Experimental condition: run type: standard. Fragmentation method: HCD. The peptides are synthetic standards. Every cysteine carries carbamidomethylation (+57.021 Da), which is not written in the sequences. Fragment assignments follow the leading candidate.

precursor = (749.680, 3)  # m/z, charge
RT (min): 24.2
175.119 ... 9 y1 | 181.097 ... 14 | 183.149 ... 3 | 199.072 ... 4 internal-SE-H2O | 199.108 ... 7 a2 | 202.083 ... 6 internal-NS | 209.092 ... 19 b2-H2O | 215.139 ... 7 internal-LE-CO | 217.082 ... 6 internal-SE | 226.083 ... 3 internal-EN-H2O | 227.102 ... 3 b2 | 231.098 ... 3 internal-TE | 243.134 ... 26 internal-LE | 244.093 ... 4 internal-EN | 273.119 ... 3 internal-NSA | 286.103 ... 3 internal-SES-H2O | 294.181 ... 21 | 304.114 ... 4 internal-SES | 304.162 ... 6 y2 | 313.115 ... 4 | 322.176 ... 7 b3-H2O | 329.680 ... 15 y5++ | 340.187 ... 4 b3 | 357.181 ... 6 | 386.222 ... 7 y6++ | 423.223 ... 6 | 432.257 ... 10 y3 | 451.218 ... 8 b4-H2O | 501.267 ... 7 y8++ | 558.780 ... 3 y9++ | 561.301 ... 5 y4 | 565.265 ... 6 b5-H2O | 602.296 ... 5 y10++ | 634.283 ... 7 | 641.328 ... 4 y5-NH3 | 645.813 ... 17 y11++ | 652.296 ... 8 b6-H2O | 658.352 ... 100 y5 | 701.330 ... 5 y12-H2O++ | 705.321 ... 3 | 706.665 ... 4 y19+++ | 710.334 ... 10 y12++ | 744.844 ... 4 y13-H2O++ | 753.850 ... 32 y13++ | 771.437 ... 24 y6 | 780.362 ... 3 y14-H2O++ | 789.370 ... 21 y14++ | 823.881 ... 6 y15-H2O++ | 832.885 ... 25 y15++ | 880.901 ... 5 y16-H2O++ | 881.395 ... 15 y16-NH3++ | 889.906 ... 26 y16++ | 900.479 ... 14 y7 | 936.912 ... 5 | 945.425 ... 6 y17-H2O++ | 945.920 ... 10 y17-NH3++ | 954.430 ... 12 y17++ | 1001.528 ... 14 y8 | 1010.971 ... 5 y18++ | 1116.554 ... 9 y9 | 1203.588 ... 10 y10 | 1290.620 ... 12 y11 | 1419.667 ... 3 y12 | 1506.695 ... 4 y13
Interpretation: EPLENSASESSDTELPEKER
Est. probability: 99%
Formula: C91H147N25O41; Theoretical neutral mass: 2246.0186 Da; Intensity explained: 90%; Observed mass: 2246.018 Da; Order taken from the database: none